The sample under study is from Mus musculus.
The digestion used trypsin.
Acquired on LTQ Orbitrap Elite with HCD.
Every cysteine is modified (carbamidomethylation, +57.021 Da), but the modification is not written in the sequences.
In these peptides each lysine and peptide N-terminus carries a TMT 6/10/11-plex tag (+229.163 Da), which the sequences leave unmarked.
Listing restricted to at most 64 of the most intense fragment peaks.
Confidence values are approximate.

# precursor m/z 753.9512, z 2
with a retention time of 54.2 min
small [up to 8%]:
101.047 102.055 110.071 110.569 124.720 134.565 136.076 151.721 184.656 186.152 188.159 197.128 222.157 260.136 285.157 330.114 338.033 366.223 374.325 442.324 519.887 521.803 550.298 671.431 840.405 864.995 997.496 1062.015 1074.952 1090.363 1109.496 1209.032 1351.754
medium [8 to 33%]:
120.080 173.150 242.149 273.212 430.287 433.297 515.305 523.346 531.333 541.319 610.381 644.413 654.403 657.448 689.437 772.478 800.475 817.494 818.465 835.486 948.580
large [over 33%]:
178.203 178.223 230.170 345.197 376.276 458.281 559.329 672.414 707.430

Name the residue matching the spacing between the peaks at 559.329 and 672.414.
The gap comes to 113.085. The residue that fits is leucine or isoleucine (L/I), residue mass 113.084.

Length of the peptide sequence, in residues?
Number of residues: 9.

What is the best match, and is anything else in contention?
1. DLTIQPSFK [99%]

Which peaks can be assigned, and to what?
- 230.170: tag ion
- 707.430: y4
- 345.197: b1
- 559.329: b3
- 376.276: y1
- 458.281: b2
- 672.414: b4
- 800.475: b5
- 430.287: a2
- 541.319: b3-H2O
- 818.465: y5-NH3
- 610.381: y3
- 523.346: y2
- 654.403: b4-H2O
- 835.486: y5
- 772.478: a5
- 120.080: immonium F
- 531.333: a3
- 948.580: y6
- 242.149: internal-IQ

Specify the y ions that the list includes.
y1, y2, y3, y4, y5 and y6.

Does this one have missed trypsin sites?
No.

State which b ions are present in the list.
b1, b2, b3, b4 and b5.

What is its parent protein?
Titin (Ttn, A2ASS6), residues 26096 to 26104.